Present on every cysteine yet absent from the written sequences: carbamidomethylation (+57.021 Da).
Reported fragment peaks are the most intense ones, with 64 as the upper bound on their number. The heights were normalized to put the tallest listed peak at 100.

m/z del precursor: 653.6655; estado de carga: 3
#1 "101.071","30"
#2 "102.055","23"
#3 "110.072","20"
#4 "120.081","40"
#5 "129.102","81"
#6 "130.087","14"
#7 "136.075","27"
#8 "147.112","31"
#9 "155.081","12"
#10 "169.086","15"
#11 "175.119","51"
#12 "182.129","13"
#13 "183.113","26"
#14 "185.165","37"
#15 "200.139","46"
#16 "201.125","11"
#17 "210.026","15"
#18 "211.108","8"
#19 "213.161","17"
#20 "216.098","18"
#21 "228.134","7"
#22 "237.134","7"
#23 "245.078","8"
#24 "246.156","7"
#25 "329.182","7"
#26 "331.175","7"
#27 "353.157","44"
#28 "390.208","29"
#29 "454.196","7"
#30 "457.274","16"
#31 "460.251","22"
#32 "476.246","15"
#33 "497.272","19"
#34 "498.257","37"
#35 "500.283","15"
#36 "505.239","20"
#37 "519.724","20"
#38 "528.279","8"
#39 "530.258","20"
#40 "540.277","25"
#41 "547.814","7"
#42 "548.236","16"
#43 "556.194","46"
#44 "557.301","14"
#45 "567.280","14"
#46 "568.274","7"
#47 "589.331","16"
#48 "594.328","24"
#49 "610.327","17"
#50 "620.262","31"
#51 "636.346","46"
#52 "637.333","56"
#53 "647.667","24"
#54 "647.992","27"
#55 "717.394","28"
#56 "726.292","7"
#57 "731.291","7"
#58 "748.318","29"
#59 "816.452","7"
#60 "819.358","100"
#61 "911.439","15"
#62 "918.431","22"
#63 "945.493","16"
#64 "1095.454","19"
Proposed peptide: QVEDLKSQLVAQDDSQR (0.99)
PTMs: none
Molecular formula: C80H135N25O32
Precursor mass error: +2.1 ppm
Intensity explained: 35%
Protein match: Centrosome-associated protein CEP250 (CEP250, Q9BV73)
Position in protein: 1011-1027
Measured neutral mass: 1957.975 Da
Identified fragments:
m/z 819.358: y7
m/z 175.119: y1
m/z 200.139: a2
m/z 620.262: y5
m/z 101.071: a1
m/z 390.208: y3
m/z 748.318: y6
m/z 647.992: precursor-NH3+++
m/z 647.667: precursor-H2O+++
m/z 102.055: imm E
m/z 918.431: y8
m/z 505.239: y4
m/z 457.274: internal-LKSQ
m/z 911.439: b8-NH3
m/z 567.280: b5-H2O
m/z 211.108: b2-NH3
m/z 228.134: b2
m/z 329.182: a3
m/z 454.196: b4-H2O
m/z 731.291: y6-NH3

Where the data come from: Source species: Homo sapiens. Recorded for this sample: strain: primary erythroid progenitor (CFU-E) cells; material: whole cell lysate; clinical group: healthy donor; treatment: unstimulated, growth factor deprived; method: label-free LC-MS/MS, Q Exactive. Peptides were generated by digestion with trypsin. Fragmentation: HCD.